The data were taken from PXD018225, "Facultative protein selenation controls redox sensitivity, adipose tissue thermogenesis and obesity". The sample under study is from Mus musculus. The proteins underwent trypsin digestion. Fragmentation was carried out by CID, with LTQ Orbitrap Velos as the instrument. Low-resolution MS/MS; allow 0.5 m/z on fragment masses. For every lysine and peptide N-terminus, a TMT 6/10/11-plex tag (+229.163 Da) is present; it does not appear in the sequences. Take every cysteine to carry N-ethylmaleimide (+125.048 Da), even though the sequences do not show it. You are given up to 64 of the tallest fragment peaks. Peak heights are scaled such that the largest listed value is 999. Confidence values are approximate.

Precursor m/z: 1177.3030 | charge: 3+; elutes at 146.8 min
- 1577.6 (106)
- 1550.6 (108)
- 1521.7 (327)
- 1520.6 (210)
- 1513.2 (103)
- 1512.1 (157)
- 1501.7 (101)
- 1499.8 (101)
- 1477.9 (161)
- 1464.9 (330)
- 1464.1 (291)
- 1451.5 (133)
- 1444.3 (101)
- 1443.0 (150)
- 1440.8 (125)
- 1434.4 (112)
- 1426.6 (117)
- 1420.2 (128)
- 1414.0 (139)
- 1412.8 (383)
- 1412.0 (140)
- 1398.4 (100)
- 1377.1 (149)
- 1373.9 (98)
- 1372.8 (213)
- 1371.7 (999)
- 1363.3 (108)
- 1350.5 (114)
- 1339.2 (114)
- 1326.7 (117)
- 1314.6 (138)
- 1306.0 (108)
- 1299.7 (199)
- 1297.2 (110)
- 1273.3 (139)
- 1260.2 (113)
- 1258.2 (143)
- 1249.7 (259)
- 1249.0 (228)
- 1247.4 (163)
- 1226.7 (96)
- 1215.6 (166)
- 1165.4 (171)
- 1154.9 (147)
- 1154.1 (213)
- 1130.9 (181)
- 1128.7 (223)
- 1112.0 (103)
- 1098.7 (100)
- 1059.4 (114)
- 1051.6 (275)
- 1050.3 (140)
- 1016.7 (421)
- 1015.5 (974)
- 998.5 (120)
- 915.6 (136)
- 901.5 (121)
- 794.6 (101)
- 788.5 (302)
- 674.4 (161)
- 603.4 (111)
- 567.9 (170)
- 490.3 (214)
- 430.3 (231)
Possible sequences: unassigned
Neutral mass: 3528.887 Da